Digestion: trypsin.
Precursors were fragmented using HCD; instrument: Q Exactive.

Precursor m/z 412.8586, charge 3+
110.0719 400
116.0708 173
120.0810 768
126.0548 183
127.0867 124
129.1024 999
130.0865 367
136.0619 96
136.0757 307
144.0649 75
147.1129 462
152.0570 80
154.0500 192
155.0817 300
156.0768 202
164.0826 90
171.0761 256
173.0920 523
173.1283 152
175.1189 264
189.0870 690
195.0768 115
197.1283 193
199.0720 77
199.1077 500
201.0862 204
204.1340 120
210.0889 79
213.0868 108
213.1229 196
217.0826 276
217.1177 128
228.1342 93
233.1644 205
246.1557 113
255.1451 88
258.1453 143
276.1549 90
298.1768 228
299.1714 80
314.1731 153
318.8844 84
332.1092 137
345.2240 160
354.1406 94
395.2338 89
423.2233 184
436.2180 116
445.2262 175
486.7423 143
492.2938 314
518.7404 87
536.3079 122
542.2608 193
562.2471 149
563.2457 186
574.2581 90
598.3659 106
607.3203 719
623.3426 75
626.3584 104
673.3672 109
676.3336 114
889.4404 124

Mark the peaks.
147.1129 (y(1)); 276.1549 (y(2)); 423.2233 (y(3)); 536.3079 (y(4)); 673.3672 (y(5)); 889.4404 (y(7)); 445.2262 (y(7)^2+); 518.7404 (y(8)^2+); 201.0862 (b(2)); 129.1024 (y(1)-18); 130.0865 (y(1)-17); 258.1453 (y(2)-18); 436.2180 (y(7)-18^2+); 486.7423 (y(8)-64^2+); 574.2581 (y(9)-18^2+); 173.0920 (a(2)); 354.1406 (int(SEH)); 110.0719 (immonium H); 120.0810 (immonium F)

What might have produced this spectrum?
AEM(+15.99)SEHLFEK, 0.99

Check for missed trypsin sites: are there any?
No, none.

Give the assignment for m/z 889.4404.
The peak at m/z 889.4404 is y(7): the last 7 residues (SEHLFEK), charge 1+.

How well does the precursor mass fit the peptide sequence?
From the calculated m/z, 412.8570, an error of +3.8 ppm follows.